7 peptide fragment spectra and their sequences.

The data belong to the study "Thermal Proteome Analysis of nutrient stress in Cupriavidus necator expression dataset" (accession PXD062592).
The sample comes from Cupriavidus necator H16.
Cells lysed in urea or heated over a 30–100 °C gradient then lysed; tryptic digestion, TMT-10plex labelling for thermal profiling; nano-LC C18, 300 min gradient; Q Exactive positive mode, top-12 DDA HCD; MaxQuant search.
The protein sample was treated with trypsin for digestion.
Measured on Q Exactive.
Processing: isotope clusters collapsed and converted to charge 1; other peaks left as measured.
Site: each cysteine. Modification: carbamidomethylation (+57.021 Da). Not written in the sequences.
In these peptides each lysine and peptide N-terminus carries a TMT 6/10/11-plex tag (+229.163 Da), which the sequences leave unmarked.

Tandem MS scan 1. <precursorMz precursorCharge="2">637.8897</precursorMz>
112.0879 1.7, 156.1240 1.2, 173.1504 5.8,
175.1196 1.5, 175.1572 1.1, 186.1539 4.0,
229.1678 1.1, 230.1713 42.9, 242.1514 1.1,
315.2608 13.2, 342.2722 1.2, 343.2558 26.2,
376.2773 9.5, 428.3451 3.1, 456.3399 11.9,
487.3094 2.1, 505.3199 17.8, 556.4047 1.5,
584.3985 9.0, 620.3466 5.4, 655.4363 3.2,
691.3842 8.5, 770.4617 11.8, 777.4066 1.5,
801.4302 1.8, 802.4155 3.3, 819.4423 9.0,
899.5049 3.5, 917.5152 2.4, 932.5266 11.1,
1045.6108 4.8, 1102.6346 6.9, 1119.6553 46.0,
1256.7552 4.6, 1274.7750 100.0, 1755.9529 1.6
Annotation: 376.2773 = y1; 505.3199 = y2; 620.3466 = y3; 691.3842 = y4; 819.4423 = y5; 932.5266 = y6; 343.2558 = b1; 456.3399 = b2; 584.3985 = b3; 655.4363 = b4; 770.4617 = b5; 899.5049 = b6; 487.3094 = y2-H2O; 801.4302 = y5-H2O; 802.4155 = y5-NH3; 315.2608 = a1; 428.3451 = a2; 556.4047 = a3; 1274.7750 = precursor; 230.1713 = cleaved tag
Candidate: LIQADEK
P(correct): 99%
Could also be: -

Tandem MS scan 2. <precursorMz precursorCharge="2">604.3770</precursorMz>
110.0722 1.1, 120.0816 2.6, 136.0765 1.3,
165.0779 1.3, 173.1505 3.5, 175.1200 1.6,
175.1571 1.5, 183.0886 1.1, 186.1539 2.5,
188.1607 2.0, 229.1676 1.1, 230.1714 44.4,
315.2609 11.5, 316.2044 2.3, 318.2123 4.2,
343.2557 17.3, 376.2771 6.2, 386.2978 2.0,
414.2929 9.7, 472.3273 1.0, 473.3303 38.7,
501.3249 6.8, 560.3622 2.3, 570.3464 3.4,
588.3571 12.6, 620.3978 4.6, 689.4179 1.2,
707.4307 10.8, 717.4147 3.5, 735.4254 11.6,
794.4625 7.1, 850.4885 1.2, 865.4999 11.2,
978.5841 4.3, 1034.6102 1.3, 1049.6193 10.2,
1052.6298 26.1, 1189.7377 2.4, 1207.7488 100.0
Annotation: 376.2771 = y1; 473.3303 = y2; 620.3978 = y3; 707.4307 = y4; 794.4625 = y5; 865.4999 = y6; 343.2557 = b1; 414.2929 = b2; 501.3249 = b3; 588.3571 = b4; 735.4254 = b5; 689.4179 = y4-H2O; 570.3464 = b4-H2O; 717.4147 = b5-H2O; 315.2609 = a1; 386.2978 = a2; 560.3622 = a4; 1207.7488 = precursor; 120.0816 = F immonium; 230.1714 = cleaved tag
Candidate: LASSFPK
P(correct): 99%
Could also be: -

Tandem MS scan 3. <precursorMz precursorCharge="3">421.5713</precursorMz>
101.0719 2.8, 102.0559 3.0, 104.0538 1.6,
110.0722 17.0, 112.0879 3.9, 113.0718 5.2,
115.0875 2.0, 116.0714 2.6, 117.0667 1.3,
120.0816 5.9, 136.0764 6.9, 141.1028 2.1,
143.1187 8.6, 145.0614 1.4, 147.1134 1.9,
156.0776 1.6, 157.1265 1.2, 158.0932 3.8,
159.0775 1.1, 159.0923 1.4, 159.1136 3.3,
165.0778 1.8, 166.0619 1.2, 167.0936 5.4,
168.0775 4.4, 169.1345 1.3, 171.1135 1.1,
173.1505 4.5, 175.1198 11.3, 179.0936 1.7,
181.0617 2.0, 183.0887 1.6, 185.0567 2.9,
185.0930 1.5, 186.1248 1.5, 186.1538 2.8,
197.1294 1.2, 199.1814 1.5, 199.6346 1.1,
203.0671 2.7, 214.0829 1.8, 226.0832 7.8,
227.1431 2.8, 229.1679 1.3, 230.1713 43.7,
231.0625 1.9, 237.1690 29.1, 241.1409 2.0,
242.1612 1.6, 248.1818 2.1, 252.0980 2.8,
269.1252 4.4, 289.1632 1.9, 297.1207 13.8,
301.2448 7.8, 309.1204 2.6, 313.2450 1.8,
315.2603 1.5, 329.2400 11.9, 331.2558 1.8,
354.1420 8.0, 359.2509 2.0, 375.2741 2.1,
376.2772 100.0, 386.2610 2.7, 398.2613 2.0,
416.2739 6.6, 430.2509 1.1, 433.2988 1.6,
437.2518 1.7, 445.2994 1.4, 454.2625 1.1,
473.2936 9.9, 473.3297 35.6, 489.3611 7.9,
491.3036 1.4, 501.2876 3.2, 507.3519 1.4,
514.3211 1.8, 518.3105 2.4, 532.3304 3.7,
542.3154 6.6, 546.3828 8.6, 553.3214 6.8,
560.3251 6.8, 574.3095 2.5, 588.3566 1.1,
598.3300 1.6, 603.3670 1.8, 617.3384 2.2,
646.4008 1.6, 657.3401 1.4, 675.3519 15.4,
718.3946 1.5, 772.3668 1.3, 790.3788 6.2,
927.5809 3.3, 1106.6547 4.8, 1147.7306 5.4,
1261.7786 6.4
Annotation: 376.2772 = y1; 473.3297 = y2; 237.1690 = y2(2+); 588.3566 = y3; 329.2400 = b1; 416.2739 = b2; 473.2936 = b3; 560.3251 = b4; 675.3519 = b5; 790.3788 = b6; 359.2509 = y1-NH3; 398.2613 = b2-H2O; 542.3154 = b4-H2O; 657.3401 = b5-H2O; 772.3668 = b6-H2O; 301.2448 = a1; 445.2994 = a3; 532.3304 = a4; 117.0667 = internal-SG-CO; 145.0614 = internal-SG; 185.0567 = internal-SD-H2O; 203.0671 = internal-SD; 231.0625 = internal-DD; 230.1713 = cleaved tag
Candidate: VSGSDDPK
P(correct): 99%
Could also be: -

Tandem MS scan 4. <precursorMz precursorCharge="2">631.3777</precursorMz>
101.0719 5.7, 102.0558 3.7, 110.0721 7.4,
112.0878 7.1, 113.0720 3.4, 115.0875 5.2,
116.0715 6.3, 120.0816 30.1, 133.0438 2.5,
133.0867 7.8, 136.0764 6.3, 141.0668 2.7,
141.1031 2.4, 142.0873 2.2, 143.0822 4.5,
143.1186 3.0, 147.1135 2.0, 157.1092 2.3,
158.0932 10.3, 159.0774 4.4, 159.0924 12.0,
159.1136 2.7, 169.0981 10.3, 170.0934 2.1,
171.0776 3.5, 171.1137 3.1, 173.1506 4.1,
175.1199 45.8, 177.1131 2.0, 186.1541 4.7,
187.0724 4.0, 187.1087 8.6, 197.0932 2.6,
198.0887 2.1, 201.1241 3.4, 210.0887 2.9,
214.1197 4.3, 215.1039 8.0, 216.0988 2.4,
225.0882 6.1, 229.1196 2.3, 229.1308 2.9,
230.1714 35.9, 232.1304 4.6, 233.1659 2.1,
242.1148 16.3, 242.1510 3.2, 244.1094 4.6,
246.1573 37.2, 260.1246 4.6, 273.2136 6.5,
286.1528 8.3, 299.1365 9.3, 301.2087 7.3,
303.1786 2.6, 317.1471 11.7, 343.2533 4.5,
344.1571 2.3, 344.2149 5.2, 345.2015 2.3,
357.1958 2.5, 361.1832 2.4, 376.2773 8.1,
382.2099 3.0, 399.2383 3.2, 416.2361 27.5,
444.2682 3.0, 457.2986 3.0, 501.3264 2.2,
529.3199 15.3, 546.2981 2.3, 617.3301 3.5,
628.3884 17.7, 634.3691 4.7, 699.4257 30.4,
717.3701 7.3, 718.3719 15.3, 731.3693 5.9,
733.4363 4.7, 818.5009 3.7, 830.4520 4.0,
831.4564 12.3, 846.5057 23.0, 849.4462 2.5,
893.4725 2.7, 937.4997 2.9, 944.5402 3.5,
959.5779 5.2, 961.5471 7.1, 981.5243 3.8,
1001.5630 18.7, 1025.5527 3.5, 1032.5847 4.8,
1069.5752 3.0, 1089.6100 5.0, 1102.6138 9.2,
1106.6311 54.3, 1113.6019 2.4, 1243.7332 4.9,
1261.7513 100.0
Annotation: 175.1199 = y1; 303.1786 = y2; 634.3691 = y5; 733.4363 = y6; 961.5471 = y8; 301.2087 = b1; 416.2361 = b2; 529.3199 = b3; 628.3884 = b4; 699.4257 = b5; 959.5779 = b7; 157.1092 = y1-H2O; 158.0932 = y1-NH3; 286.1528 = y2-NH3; 399.2383 = y3-NH3; 273.2136 = a1; 501.3264 = a3; 1261.7513 = precursor; 101.0719 = Q immonium; 112.0878 = R-NH3 immonium; 120.0816 = F immonium; 230.1714 = cleaved tag
Candidate: ADIVAFLQR
P(correct): 99%
Could also be: -

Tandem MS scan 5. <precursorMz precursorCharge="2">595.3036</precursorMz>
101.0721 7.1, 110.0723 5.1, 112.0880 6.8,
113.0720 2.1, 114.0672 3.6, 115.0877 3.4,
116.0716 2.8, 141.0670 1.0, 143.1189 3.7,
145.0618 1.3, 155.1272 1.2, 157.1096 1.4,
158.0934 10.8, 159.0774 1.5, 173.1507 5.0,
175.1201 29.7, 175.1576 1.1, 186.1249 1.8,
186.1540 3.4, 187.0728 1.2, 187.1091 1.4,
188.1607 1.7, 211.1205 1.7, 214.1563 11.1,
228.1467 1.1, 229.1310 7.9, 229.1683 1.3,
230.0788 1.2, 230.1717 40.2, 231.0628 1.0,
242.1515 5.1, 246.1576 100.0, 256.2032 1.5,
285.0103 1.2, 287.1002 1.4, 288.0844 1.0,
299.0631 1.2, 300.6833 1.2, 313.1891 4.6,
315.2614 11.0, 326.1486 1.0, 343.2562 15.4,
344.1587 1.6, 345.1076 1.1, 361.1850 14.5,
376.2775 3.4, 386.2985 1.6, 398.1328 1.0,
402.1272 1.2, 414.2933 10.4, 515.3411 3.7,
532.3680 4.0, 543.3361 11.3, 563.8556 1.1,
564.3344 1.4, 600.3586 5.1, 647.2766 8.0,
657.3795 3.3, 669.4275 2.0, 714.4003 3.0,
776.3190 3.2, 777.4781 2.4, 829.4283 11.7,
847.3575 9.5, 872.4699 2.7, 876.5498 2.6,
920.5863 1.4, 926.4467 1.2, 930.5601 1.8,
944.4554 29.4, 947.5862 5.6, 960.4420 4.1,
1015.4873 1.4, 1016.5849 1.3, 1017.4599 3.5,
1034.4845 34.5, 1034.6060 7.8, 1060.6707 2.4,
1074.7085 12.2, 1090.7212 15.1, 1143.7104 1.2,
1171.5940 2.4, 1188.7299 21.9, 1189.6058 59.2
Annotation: 175.1201 = y1; 246.1576 = y2; 361.1850 = y3; 647.2766 = y7; 776.3190 = y8; 847.3575 = y9; 343.2562 = b1; 414.2933 = b2; 543.3361 = b3; 600.3586 = b4; 657.3795 = b5; 714.4003 = b6; 829.4283 = b7; 944.4554 = b8; 1015.4873 = b9; 157.1096 = y1-H2O; 158.0934 = y1-NH3; 228.1467 = y2-H2O; 229.1310 = y2-NH3; 344.1587 = y3-NH3; 926.4467 = b8-H2O; 315.2614 = a1; 386.2985 = a2; 515.3411 = a3; 1189.6058 = precursor; 159.0774 = internal-EG-CO; 187.0728 = internal-EG; 230.0788 = internal-GGD; 231.0628 = internal-DD; 287.1002 = internal-GGGD; 288.0844 = internal-GDD; 345.1076 = internal-GGDD; 112.0880 = R-NH3 immonium; 230.1717 = cleaved tag
Candidate: LAEGGGDDAR
P(correct): 99%
Could also be: -

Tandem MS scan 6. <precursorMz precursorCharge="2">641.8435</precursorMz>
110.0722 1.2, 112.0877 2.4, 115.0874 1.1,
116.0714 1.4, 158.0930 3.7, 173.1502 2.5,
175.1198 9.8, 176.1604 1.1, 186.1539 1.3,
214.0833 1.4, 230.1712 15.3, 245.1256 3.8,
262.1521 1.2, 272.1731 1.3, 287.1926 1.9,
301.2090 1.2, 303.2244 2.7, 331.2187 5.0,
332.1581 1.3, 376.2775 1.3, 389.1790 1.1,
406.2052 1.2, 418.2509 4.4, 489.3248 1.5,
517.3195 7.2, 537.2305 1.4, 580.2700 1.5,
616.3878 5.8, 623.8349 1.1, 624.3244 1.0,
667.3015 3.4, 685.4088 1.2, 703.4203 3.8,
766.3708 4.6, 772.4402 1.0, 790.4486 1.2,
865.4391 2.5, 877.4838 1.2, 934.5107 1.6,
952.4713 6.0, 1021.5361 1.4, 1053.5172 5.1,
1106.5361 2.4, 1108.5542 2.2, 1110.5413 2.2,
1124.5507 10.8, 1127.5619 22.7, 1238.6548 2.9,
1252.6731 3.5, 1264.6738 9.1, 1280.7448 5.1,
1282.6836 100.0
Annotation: 175.1198 = y1; 262.1521 = y2; 406.2052 = y4; 580.2700 = y6; 667.3015 = y7; 766.3708 = y8; 865.4391 = y9; 952.4713 = y10; 331.2187 = b1; 418.2509 = b2; 517.3195 = b3; 616.3878 = b4; 703.4203 = b5; 790.4486 = b6; 877.4838 = b7; 934.5107 = b8; 1021.5361 = b9; 158.0930 = y1-NH3; 245.1256 = y2-NH3; 332.1581 = y3-NH3; 389.1790 = y4-NH3; 685.4088 = b5-H2O; 772.4402 = b6-H2O; 303.2244 = a1; 489.3248 = a3; 1282.6836 = precursor; 112.0877 = R-NH3 immonium; 230.1712 = cleaved tag
Candidate: TSVVSSSGSSR
P(correct): 99%
Could also be: -

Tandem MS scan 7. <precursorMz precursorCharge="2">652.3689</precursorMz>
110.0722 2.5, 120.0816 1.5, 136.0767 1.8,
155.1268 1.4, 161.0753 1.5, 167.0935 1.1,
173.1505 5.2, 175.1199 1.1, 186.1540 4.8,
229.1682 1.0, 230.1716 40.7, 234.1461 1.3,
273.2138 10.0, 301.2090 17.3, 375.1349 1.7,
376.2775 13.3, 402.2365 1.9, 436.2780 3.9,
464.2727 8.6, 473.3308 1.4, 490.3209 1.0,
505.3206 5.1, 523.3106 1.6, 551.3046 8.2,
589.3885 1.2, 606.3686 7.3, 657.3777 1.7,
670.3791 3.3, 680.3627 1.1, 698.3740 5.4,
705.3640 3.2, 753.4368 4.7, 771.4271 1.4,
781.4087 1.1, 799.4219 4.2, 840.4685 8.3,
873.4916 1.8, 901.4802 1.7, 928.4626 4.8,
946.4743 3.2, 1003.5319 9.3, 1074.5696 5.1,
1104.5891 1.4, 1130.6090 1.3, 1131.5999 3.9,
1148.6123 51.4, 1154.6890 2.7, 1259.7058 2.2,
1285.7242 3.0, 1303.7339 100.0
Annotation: 376.2775 = y1; 505.3206 = y2; 606.3686 = y3; 753.4368 = y4; 840.4685 = y5; 1003.5319 = y6; 301.2090 = b1; 464.2727 = b2; 551.3046 = b3; 698.3740 = b4; 799.4219 = b5; 928.4626 = b6; 680.3627 = b4-H2O; 781.4087 = b5-H2O; 273.2138 = a1; 436.2780 = a2; 523.3106 = a3; 670.3791 = a4; 771.4271 = a5; 1303.7339 = precursor; 120.0816 = F immonium; 136.0767 = Y immonium; 230.1716 = cleaved tag
Candidate: AYSFTEK
P(correct): 99%
Could also be: -